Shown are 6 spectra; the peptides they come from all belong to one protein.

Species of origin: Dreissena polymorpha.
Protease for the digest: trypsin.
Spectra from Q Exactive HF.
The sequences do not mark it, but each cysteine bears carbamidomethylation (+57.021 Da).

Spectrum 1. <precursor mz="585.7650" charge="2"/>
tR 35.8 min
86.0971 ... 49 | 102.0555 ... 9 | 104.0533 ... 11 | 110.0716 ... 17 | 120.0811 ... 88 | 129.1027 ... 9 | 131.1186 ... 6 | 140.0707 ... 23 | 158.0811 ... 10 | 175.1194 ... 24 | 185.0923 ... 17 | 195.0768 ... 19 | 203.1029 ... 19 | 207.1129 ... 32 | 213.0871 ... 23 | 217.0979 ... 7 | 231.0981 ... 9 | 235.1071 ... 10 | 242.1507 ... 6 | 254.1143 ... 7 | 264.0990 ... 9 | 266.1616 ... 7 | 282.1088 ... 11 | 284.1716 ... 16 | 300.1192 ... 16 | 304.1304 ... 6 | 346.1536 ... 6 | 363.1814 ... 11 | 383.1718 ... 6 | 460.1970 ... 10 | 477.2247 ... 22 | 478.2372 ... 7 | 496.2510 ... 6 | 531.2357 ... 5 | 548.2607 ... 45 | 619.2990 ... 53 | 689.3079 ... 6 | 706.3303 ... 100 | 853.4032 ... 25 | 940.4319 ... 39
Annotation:
- y1 +R, 175.1194
- y3 +GM, 363.1814
- y4 +N, 477.2247
- y5 +A, 548.2607
- y6 +A, 619.2990
- y7 +S, 706.3303
- y8 +F, 853.4032
- y9 +S, 940.4319
- b2 +ET, 231.0981
- y3-NH3, 346.1536
- y4-NH3, 460.1970
- y5-NH3, 531.2357
- y7-NH3, 689.3079
- b2-H2O, 213.0871
- b3-H2O, 300.1192
- a1, 102.0555
- a2, 203.1029
- internal SF-CO, 207.1129
- internal SF-H2O, 217.0979
- internal SF, 235.1071
- M immonium, 104.0533
- F immonium, 120.0811
Best candidate: ETSFSAANGMR
Confidence: high, 99%

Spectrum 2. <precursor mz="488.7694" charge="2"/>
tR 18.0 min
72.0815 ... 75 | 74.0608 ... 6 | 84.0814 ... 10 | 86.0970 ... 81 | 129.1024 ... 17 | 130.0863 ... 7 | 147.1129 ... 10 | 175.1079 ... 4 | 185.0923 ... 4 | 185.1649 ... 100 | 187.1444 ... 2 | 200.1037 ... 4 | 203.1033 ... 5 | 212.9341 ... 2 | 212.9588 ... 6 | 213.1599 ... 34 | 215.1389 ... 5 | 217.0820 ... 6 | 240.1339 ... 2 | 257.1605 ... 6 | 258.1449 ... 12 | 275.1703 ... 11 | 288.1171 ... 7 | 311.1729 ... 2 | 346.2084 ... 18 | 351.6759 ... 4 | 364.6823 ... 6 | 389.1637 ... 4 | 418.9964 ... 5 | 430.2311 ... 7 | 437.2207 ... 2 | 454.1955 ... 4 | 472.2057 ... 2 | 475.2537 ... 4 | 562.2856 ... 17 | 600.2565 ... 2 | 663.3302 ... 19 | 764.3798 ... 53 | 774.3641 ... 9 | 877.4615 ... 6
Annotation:
- y1 +K, 147.1129
- y2 +Q, 275.1703
- y3 +A, 346.2084
- y4 +E, 475.2537
- y5 +S, 562.2856
- y6 +T, 663.3302
- y7 +T, 764.3798
- y8 +L, 877.4615
- b2 +VL, 213.1599
- y1-H2O, 129.1024
- y1-NH3, 130.0863
- y2-H2O, 257.1605
- y2-NH3, 258.1449
- y8-H2O^2+, 430.2311
- a2, 185.1649
- internal TT-CO, 175.1079
- internal TT-H2O, 185.0923
- internal LT-CO, 187.1444
- internal AQ, 200.1037
- internal TT, 203.1033
- internal LT, 215.1389
- internal SE, 217.0820
- internal SEA, 288.1171
- internal TSEA, 389.1637
- V immonium, 72.0815
- T immonium, 74.0608
- K-NH3 immonium, 84.0814
- L/I immonium, 86.0970
Best candidate: VLTTSEAQK
Confidence: high, 99%

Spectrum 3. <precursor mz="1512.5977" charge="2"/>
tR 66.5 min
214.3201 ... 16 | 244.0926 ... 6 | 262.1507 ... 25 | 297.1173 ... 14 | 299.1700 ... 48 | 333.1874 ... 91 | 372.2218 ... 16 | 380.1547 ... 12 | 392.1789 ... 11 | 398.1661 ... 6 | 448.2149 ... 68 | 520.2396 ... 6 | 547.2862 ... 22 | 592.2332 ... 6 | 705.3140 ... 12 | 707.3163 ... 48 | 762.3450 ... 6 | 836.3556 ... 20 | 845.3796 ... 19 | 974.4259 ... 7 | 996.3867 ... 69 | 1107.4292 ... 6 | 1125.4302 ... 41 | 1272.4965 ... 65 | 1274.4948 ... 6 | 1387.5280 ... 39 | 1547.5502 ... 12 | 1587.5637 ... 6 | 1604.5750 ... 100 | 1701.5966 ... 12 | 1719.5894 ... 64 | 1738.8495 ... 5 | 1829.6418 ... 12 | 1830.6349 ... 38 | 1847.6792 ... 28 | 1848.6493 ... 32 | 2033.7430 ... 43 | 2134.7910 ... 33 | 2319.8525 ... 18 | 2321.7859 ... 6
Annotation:
- y2 +SR, 262.1507
- y3 +A, 333.1874
- y4 +D, 448.2149
- y5 +V, 547.2862
- y6 +C, 707.3163
- y7 +E, 836.3556
- y8 +C, 996.3867
- y9 +E, 1125.4302
- y10 +F, 1272.4965
- y11 +D, 1387.5280
- y12 +C, 1547.5502
- y13 +G, 1604.5750
- y14 +D, 1719.5894
- y15 +Q, 1847.6792
- y16 +W, 2033.7430
- y17 +T, 2134.7910
- y19 +GQ, 2319.8525
- b3 +GQI, 299.1700
- b6 +YDQ, 705.3140
- b7 +G, 762.3450
- y9-H2O, 1107.4292
- y13-NH3, 1587.5637
- y14-H2O, 1701.5966
- y15-H2O, 1829.6418
- y15-NH3, 1830.6349
- b9-NH3, 974.4259
- internal DQ, 244.0926
- internal IYD, 392.1789
- internal QIYD, 520.2396
Best candidate: GQIYDQGQTWQDGCDFECECVDASR
Confidence: high, 99%

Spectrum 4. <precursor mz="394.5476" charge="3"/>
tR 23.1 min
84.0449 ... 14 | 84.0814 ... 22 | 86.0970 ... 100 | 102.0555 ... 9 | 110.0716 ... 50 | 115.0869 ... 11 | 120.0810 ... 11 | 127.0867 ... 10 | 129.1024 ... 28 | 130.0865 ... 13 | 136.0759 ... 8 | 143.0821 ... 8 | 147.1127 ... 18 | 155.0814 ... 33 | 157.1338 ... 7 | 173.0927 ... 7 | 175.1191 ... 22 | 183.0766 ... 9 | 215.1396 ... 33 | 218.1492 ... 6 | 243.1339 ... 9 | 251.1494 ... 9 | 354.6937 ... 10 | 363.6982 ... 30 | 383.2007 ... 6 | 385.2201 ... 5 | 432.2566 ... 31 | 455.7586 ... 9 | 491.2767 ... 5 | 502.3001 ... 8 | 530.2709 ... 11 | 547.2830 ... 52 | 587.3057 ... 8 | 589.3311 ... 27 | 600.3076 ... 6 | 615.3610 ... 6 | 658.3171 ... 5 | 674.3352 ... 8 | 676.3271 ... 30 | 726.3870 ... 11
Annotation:
- y1 +K, 147.1127
- y2 +A, 218.1492
- y5 +GLN, 502.3001
- y6 +S, 589.3311
- y7 +H, 726.3870
- y7^2+, 363.6982
- y9^2+ +AL, 455.7586
- y10^2+ +A, 491.2767
- y1-H2O, 129.1024
- y1-NH3, 130.0865
- y7-H2O^2+, 354.6937
- b2-H2O, 183.0766
- a1, 102.0555
- a2, 173.0927
- internal AA-CO, 115.0869
- internal AA, 143.0821
- internal LH, 251.1494
- E-H2O immonium, 84.0449
- K-NH3 immonium, 84.0814
- L/I immonium, 86.0970
- H immonium, 110.0716
Best candidate: EAAALHSGLNAK
Confidence: high, 99%

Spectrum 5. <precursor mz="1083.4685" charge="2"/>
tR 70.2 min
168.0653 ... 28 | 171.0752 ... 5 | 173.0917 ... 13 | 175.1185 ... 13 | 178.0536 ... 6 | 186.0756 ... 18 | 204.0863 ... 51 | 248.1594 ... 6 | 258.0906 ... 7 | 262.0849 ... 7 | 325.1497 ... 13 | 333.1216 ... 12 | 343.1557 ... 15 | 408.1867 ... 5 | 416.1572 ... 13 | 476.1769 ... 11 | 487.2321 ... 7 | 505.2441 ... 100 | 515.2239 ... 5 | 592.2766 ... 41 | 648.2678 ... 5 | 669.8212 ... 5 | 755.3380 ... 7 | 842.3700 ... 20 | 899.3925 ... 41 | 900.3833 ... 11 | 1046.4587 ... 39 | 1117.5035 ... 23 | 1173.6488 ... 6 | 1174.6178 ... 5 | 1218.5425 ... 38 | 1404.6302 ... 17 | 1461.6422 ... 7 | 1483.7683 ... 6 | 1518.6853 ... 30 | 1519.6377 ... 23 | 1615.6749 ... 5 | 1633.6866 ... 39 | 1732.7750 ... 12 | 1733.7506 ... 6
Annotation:
- y2 +TK, 248.1594
- y3 +C, 408.1867
- y4 +P, 505.2441
- y5 +S, 592.2766
- y6 +Y, 755.3380
- y7 +S, 842.3700
- y8 +G, 899.3925
- y9 +F, 1046.4587
- y10 +A, 1117.5035
- y11 +T, 1218.5425
- y12 +W, 1404.6302
- y13 +G, 1461.6422
- y14 +G, 1518.6853
- y15 +D, 1633.6866
- y16 +V, 1732.7750
- b2 +TA, 173.0917
- b3 +C, 333.1216
- b6 +TVD, 648.2678
- y4-H2O, 487.2321
- y15-H2O, 1615.6749
- b4-H2O, 416.1572
- b5-H2O, 515.2239
- internal PC, 258.0906
- internal CT, 262.0849
- internal CTVD, 476.1769
Best candidate: TACTVDGGWTAFGSYSPCTK
Confidence: high, 99%

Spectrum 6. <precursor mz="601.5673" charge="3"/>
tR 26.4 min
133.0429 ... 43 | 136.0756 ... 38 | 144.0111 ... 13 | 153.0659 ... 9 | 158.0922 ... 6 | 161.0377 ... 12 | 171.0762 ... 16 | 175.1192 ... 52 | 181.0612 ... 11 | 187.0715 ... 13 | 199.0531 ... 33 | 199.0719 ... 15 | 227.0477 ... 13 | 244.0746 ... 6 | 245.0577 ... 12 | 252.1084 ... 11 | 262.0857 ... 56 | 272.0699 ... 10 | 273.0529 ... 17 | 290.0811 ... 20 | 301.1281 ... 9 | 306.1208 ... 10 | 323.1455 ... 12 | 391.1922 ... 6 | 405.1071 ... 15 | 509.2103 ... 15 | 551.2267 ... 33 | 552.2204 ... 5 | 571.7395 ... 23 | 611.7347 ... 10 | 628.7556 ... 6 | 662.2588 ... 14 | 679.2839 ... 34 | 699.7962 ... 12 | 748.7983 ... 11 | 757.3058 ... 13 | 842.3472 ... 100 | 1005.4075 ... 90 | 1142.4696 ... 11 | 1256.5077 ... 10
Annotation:
- y1 +R, 175.1192
- y3 +TD, 391.1922
- y4 +C, 551.2267
- y5 +Q, 679.2839
- y6 +Y, 842.3472
- y7 +Y, 1005.4075
- y8 +H, 1142.4696
- y8^2+, 571.7395
- y9 +N, 1256.5077
- y9^2+, 628.7556
- y11^2+ +AA, 699.7962
- y12^2+ +D, 757.3058
- b2 +CE, 290.0811
- b3 +D, 405.1071
- y1-NH3, 158.0922
- y5-NH3, 662.2588
- y12-NH3^2+, 748.7983
- b2-H2O, 272.0699
- a1, 133.0429
- a2, 262.0857
- internal DA, 187.0715
- internal NH, 252.1084
- internal HY, 301.1281
- internal ANH, 323.1455
- Y immonium, 136.0756
Best candidate: CEDAANHYYQCTDR
Confidence: high, 99%

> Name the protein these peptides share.
Uncharacterized protein (DPMN_176532, A0A9D4E9N2).